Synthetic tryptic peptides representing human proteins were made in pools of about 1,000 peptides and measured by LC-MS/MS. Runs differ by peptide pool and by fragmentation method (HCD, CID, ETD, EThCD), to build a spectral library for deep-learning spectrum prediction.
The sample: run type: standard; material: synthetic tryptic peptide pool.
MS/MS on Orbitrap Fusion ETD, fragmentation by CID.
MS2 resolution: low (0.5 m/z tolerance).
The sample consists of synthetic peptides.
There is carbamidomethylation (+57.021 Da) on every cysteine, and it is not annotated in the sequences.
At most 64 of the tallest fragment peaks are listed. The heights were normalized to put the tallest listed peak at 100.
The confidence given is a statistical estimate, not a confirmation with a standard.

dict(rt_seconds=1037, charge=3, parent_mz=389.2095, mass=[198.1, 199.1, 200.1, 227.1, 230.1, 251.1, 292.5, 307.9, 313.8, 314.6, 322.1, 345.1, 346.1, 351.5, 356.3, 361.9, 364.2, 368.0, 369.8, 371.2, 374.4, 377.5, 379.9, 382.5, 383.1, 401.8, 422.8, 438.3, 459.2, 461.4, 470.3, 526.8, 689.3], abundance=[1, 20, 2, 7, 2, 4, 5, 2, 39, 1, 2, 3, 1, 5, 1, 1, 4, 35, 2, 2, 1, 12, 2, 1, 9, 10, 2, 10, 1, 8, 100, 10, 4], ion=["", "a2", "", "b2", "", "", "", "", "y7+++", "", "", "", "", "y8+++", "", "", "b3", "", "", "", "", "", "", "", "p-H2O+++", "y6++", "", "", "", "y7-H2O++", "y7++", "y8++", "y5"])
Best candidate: LIHLTEHM(ox)R
Posterior probability: 99%
Mods: oxidation on M8
Theoretical neutral mass: 1164.6074 Da
Precursor error: -0.6 ppm
Measured neutral mass: 1164.607 Da
Cleavage: one end was not made by the enzyme
Order not fixed by the main ion series: T5-R9